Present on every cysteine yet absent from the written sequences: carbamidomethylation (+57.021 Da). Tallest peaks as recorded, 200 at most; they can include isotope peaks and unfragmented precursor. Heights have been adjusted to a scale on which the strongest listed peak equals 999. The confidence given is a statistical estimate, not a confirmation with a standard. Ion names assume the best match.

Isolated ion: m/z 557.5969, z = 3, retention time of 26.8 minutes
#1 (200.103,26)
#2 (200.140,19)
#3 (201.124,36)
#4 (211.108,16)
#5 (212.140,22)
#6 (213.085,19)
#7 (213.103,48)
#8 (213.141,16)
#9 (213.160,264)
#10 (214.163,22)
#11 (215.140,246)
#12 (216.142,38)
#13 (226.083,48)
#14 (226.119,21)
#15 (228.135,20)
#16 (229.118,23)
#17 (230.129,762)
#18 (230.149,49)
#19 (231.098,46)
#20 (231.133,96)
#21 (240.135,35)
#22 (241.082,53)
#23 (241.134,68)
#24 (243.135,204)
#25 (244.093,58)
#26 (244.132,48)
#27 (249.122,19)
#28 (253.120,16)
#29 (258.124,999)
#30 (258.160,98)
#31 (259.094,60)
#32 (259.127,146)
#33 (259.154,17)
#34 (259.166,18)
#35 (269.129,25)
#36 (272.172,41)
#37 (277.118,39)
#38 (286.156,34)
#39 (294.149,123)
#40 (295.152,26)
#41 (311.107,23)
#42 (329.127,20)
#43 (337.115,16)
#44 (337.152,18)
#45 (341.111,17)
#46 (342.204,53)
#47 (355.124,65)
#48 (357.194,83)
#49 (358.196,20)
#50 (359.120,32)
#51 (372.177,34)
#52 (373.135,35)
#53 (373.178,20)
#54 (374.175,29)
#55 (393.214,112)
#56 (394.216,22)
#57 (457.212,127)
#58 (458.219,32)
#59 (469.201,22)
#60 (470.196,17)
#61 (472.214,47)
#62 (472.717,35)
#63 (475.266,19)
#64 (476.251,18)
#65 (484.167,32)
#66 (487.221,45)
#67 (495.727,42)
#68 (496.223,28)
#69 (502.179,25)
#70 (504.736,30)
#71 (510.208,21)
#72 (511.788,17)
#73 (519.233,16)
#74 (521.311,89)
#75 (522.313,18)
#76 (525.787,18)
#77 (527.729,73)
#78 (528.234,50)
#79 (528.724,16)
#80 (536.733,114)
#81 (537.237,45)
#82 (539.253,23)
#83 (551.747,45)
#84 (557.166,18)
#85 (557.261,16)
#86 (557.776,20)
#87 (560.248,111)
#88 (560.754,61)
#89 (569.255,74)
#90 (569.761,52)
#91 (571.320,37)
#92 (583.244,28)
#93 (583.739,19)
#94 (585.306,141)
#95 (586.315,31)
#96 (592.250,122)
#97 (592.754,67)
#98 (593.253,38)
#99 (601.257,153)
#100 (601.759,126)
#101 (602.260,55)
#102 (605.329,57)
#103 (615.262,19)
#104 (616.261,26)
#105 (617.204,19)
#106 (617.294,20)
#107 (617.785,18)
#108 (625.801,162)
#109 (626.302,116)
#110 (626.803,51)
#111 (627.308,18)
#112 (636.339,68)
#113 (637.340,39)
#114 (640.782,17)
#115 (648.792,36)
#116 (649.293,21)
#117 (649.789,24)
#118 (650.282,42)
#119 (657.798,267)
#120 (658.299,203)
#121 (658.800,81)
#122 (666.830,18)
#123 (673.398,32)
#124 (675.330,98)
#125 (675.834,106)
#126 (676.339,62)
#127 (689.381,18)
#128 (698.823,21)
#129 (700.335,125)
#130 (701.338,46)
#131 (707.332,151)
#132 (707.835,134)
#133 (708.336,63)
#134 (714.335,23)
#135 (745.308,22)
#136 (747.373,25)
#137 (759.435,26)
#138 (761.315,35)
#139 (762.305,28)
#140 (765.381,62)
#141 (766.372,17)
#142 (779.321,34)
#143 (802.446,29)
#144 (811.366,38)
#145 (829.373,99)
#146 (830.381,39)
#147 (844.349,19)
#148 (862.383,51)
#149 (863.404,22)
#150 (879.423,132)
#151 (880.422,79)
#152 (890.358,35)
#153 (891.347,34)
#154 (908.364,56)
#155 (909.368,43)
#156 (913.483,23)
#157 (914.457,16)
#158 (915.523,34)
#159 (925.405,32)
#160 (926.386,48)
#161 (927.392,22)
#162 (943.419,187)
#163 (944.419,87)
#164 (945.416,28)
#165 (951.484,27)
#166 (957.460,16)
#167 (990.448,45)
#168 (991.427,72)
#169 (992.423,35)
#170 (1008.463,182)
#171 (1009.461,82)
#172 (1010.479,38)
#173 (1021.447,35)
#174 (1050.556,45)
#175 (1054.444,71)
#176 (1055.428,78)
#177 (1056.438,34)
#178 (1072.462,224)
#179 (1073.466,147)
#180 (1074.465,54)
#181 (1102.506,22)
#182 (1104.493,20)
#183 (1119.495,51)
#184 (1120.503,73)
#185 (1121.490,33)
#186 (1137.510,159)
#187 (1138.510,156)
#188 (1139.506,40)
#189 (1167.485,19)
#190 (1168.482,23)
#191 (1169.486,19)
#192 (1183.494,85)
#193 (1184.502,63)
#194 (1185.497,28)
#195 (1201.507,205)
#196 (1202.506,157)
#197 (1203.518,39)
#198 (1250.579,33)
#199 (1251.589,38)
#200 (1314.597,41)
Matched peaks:
213.160	internal-VL
214.163	internal-VL isotope
215.140	internal-LE-CO
216.142	internal-LE-CO isotope
226.083	internal-EN-H2O
230.129	a2
230.149	y2-CH4SO
231.098	internal-EE-CO
231.133	a2 isotope
241.082	internal-EE-H2O
243.135	internal-LE
244.093	internal-EN
244.132	internal-DK
258.124	b2
258.160	internal-WV-CO
259.094	internal-EE
259.127	b2 isotope
277.118	y2-NH3
286.156	internal-WV
294.149	y2
295.152	y2 isotope
311.107	internal-YM[Oxidation]
341.111	internal-NED-H2O
342.204	internal-VLE
355.124	internal-EEN-H2O
357.194	b3
358.196	b3 isotope
359.120	internal-NED
372.177	internal-LEE
373.135	internal-EEN
393.214	y3-CH4SO
394.216	y3-CH4SO isotope
457.212	y3
458.219	y3 isotope
472.214	y7(2+)
472.717	y7(2+) isotope
502.179	internal-EENE
504.736	y8-CH4SO(2+)
521.311	y4-CH4SO
522.313	y4-CH4SO isotope
527.729	y8-H2O(2+)
528.234	y8-H2O(2+) isotope
536.733	y8(2+)
537.237	y8(2+) isotope
569.255	y9-CH4SO(2+)
569.761	y9-CH4SO(2+) isotope
585.306	y4
586.315	y4 isotope
592.250	y9-H2O(2+)
592.754	y9-H2O(2+) isotope
593.253	y9-H2O(2+) 2nd isotope
601.257	y9(2+)
601.759	y9(2+) isotope
602.260	y9(2+) 2nd isotope
625.801	y10-CH4SO(2+)
626.302	y10-CH4SO(2+) isotope
626.803	y10-CH4SO(2+) 2nd isotope
627.308	y10-CH4SO(2+) 3rd isotope
636.339	y5-CH4SO
637.340	y5-CH4SO isotope
648.792	y10-H2O(2+)
649.293	y10-H2O(2+) isotope
657.798	y10(2+)
658.299	y10(2+) isotope
658.800	y10(2+) 2nd isotope
675.330	y11-CH4SO(2+)
675.834	y11-CH4SO(2+) isotope
676.339	y11-CH4SO(2+) 2nd isotope
698.823	y11-NH3(2+)
700.335	y5
701.338	y5 isotope
707.332	y11(2+)
707.835	y11(2+) isotope
708.336	y11(2+) 2nd isotope
765.381	y6-CH4SO
811.366	y6-H2O
829.373	y6
830.381	y6 isotope
879.423	y7-CH4SO
880.422	y7-CH4SO isotope
925.405	y7-H2O
926.386	y7-NH3
927.392	y7-NH3 isotope
943.419	y7
944.419	y7 isotope
945.416	y7 2nd isotope
1008.463	y8-CH4SO
1009.461	y8-CH4SO isotope
1054.444	y8-H2O
1055.428	y8-NH3
1056.438	y8-NH3 isotope
1072.462	y8
1073.466	y8 isotope
1074.465	y8 2nd isotope
1137.510	y9-CH4SO
1138.510	y9-CH4SO isotope
1139.506	y9-CH4SO 2nd isotope
1183.494	y9-H2O
1184.502	y9-H2O isotope
1185.497	y9-H2O 2nd isotope
1201.507	y9
1202.506	y9 isotope
1203.518	y9 2nd isotope
1314.597	y10
Sequence: AWVLEENEDKYM[Oxidation]K
Confidence: very high, 99%
Modifications: oxidation on M12 | Monoisotopic mass: 1669.7658 Da | Bond coverage: 10 of 12 | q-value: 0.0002 | From protein: Basic juvenile hormone-suppressible protein 1 (LOC113509921, A0A6J1WF64) | Protein's organism: Galleria mellonella | Measured neutral mass: 1669.769 Da

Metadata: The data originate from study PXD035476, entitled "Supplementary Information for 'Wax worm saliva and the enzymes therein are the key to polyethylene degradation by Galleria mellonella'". Organism of origin: Galleria mellonella. Proteins were proteolysed with trypsin. The mass spectrometer used for acquisition was Q Exactive HF.